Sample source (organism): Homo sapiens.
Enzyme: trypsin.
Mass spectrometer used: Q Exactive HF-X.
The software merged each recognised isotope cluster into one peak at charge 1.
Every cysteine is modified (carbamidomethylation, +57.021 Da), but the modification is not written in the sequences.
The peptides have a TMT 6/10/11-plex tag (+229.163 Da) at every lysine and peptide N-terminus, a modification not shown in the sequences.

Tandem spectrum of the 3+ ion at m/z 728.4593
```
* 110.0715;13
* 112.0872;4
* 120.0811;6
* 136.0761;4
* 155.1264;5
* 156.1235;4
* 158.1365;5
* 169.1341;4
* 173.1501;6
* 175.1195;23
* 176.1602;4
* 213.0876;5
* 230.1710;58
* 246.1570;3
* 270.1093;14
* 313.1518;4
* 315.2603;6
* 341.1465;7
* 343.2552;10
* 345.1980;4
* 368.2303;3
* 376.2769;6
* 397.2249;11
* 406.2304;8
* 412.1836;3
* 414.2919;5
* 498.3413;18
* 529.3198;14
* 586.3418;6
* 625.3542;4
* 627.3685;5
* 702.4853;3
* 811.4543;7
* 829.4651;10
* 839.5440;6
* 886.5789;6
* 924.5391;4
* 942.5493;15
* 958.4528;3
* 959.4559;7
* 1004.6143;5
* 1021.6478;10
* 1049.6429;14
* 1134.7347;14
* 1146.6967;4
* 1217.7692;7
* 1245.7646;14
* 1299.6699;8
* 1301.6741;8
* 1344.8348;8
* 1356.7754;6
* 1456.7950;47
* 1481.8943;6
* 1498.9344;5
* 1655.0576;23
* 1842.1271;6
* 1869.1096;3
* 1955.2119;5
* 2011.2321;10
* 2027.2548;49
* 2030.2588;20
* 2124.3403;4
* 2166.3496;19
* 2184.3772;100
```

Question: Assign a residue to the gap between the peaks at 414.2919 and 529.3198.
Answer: The peaks are 115.0279 apart, matching aspartate (D) with residue mass 115.0269.

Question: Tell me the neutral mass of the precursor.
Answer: First m/z − 1.00728, then × 3: 2182.356 Da.

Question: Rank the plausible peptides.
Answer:
#1 LADKYPVVHIGKR, 0.99

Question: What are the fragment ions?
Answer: 110.0715 H immonium; 112.0872 R-NH3 immonium; 136.0761 Y immonium; 175.1195 y1; 230.1710 whole tag; 315.2603 a1; 343.2552 b1; 414.2919 b2; 529.3198 b3; 702.4853 y4; 839.5440 y5; 886.5789 b4; 1021.6478 a5; 1049.6429 b5; 1134.7347 y8; 1146.6967 b6; 1217.7692 a7; 1245.7646 b7; 1344.8348 b8; 1481.8943 b9; 1655.0576 y10

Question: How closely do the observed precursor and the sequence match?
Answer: The m/z should be 728.4592 in theory, so the error is +0.1 ppm.